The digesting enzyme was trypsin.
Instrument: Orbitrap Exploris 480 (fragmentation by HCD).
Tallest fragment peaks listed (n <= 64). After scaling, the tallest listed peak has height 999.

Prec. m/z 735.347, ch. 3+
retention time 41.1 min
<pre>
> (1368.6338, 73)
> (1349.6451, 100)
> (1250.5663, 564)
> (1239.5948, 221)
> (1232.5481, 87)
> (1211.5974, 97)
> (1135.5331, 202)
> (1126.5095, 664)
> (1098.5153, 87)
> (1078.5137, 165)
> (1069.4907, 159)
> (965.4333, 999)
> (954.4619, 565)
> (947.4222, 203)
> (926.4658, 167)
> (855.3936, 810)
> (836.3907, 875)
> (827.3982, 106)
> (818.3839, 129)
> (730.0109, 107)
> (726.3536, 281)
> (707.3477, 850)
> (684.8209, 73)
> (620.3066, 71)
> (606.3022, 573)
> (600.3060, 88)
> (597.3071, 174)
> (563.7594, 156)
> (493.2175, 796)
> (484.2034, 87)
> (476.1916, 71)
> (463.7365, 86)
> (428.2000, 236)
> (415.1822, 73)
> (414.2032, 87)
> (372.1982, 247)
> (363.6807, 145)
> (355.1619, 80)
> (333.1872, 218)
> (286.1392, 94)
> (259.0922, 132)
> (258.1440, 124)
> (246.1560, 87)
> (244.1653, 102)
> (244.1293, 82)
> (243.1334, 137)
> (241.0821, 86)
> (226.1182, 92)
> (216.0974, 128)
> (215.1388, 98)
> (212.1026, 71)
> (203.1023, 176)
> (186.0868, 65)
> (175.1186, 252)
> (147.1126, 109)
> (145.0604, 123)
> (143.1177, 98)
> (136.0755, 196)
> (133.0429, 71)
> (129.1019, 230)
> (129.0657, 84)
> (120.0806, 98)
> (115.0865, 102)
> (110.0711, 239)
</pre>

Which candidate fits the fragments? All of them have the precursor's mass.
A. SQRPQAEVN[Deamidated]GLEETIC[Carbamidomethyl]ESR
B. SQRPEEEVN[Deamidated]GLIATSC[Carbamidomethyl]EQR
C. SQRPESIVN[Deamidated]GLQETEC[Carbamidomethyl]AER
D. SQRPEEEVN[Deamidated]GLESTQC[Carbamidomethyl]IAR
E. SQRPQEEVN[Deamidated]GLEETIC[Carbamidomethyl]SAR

Which one? E, SQRPQEEVN[Deamidated]GLEETIC[Carbamidomethyl]SAR.

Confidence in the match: very strong
Assignments:
133.0429  C(cam) immonium
175.1186  y_1
215.1388  internal TI
216.0974  b_2
226.1182  internal PQ
241.0821  internal EE-H2O
243.1334  internal LE
246.1560  y_2
259.0922  internal EE
286.1392  internal N[Deamidated]GL
333.1872  y_3
355.1619  b_6-NH3++
363.6807  b_6++
372.1982  b_3
415.1822  internal N[Deamidated]GLE
428.2000  b_7++
476.1916  y_4-NH3
484.2034  internal PQEE
493.2175  y_4
563.7594  b_10++
597.3071  b_5
606.3022  y_5
620.3066  b_11++
684.8209  b_12++
707.3477  y_6
726.3536  b_6
818.3839  y_7-H2O
827.3982  a_7
836.3907  y_7
855.3936  b_7
926.4658  a_8
947.4222  y_8-H2O
954.4619  b_8
965.4333  y_8
1069.4907  b_9
1078.5137  y_9
1098.5153  a_10
1126.5095  b_10
1135.5331  y_10
1211.5974  a_11
1232.5481  y_11-H2O
1239.5948  b_11
1250.5663  y_11
1349.6451  y_12
1368.6338  b_12